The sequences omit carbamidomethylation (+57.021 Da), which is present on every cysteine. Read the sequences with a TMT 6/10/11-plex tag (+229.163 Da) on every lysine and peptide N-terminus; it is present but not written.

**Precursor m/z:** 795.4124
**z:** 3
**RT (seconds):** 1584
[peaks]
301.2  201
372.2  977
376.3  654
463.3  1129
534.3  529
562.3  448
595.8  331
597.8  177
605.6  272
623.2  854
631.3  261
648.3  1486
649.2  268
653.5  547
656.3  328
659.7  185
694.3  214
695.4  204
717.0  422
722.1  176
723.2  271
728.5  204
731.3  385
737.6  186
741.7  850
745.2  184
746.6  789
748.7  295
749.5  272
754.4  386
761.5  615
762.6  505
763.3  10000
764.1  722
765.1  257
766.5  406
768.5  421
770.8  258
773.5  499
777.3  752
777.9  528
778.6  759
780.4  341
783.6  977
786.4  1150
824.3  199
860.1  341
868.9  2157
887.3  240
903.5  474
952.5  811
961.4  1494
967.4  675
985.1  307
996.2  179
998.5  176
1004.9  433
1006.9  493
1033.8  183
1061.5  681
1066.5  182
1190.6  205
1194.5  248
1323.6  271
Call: AAPPSGNQNGAEGDQINASK - secure, 99%
Mods: only the fixed ones | Error: +0.8 ppm | Matched intensity: 33% | Bonds covered: 12 of 19 | Source protein: Heterogeneous nuclear ribonucleoprotein A/B (HNRNPAB, Q99729) | Protein's organism: Homo sapiens | Neutral mass: 2383.215 Da
Peak annotations:
- b1, 301.2
- b2, 372.2
- y1, 376.3
- y2, 463.3
- y3, 534.3
- b10²⁺, 562.3
- y9²⁺, 595.8
- y4, 648.3
- y4 M+1, 649.2
- y12²⁺, 717.0
- y5, 761.5
- b16²⁺, 868.9
- b8, 952.5
- b18²⁺, 961.4
- y18²⁺, 1006.9
- y8, 1061.5
- b9, 1066.5
- y9, 1190.6
- b11, 1194.5
- b12, 1323.6

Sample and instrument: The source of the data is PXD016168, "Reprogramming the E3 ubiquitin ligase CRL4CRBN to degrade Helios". Sample source (organism): Homo sapiens. Sample details: run type: fraction series; strain: Jurkat; material: cells; health: T-cell acute lymphoblastic leukemia cell line; time: 4 hours; tmt channels: vehicle (DMSO) x3, ALV1 1 µM, ALV2 1 µM; fraction: 1. Digested with trypsin. Fragmentation: CID; instrument: Orbitrap Fusion Lumos. Fragment masses are of low resolution, good to about 0.5 m/z.